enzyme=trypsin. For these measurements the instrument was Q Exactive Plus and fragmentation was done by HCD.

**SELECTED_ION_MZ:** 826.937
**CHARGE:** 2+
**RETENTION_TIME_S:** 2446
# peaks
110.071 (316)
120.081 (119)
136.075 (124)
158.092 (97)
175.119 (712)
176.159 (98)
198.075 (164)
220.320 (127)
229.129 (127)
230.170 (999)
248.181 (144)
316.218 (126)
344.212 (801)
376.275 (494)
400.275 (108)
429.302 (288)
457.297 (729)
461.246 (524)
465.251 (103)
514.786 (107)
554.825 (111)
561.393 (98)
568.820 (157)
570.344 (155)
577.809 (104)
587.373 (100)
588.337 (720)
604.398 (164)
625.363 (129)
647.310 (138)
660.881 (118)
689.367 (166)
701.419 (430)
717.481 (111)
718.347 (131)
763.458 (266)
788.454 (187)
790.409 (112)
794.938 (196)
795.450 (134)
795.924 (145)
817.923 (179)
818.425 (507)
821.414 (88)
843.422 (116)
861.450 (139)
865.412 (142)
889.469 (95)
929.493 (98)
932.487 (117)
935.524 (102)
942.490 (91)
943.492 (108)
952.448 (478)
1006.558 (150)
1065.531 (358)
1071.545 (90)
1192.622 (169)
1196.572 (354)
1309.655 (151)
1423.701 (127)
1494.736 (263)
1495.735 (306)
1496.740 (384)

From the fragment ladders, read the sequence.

The precursor's neutral mass is 1651.859 Da, given m/z 826.937 and charge 2+.

The y ions, taken from the C-terminus, build up from water plus a proton (19.018):
y1 175.119: +156.101 = R
y(n) 461.246: +286.127 = an unassigned stretch
y(n) 647.310: +186.064 = a gap that could be W, or A + D, or E + G
y(n) 718.347: +71.037 = A
y(n) 865.412: +147.065 = F
y(n) 952.448: +87.036 = S
y(n) 1065.531: +113.083 = L/I
y(n) 1196.572: +131.041 = M
y(n) 1309.655: +113.083 = L/I
Last y -> MH+ (whole peptide): 343.21 = N with the terminal +229.16

b series, read from the N-terminus, starting from a proton (1.007):
b1 344.212: +343.205 = N with the terminal +229.16
b2 457.297: +113.085 = L/I
b3 588.337: +131.040 = M
b4 701.419: +113.082 = L/I
b5 788.454: +87.035 = S
b6 935.524: +147.070 = F
b7 1006.558: +71.034 = A
b(n) 1192.622: +186.064 = a gap that could be W, or A + D, or E + G

Reading, N- to C-terminus: (tmt)-NLMLSFA<gap 186.064><gap 286.127>R (unresolved stretches are given as masses). Leu and Ile weigh the same, so both are written L.

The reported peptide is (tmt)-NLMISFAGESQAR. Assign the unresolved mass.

186.064 Da is GE, whose residues add up to 186.064.
286.127 Da is SQA, whose residues add up to 286.128.
Calculated mass 1651.855 Da; observed 1651.859 Da.

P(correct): 99%
Ions assigned:
  120.081 immonium F
  158.092 y1-NH3
  175.119 y1
  229.129 y2-NH3
  230.170 whole tag
  316.218 a1
  344.212 b1
  429.302 a2
  457.297 b2
  461.246 y4
  588.337 b3
  647.310 y6
  701.419 b4
  718.347 y7
  788.454 b5
  817.923 precursor-H2O^2+
  818.425 precursor-NH3^2+
  865.412 y8
  935.524 b6
  952.448 y9
  1006.558 b7
  1065.531 y10
  1192.622 b9
  1196.572 y11
  1309.655 y12